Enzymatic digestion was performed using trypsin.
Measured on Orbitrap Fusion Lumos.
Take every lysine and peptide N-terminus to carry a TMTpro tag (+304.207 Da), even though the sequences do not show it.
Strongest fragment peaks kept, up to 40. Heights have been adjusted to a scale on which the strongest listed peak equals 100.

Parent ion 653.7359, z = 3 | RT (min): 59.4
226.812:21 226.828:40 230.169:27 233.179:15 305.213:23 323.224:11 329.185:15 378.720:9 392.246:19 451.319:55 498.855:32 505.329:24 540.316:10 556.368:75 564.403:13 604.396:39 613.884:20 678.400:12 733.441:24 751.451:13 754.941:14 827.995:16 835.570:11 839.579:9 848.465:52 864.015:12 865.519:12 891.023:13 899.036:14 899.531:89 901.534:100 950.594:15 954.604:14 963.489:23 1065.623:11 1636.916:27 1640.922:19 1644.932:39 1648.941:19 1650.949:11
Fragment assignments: 305.213 whole tag, 392.246 b1, 451.319 y1, 498.855 y3 2+, 505.329 b2, 556.368 y4 2+, 564.403 y2, 604.396 b3, 613.884 y5 2+, 678.400 y6 2+, 733.441 b4, 754.941 b8 2+, 848.465 b5, 963.489 b6
Best hit: SLVEN[+0.9840]DKLK, very strong, 99%
Mods: deamidation on N5 | Molecular formula: C69[13C]21H154N14[15N]6O26 | Mass error: -0.6 ppm | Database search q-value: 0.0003 | Protein match: Phosphoglycerate kinase (pgk, P62410) | Precursor neutral mass: 1958.186 Da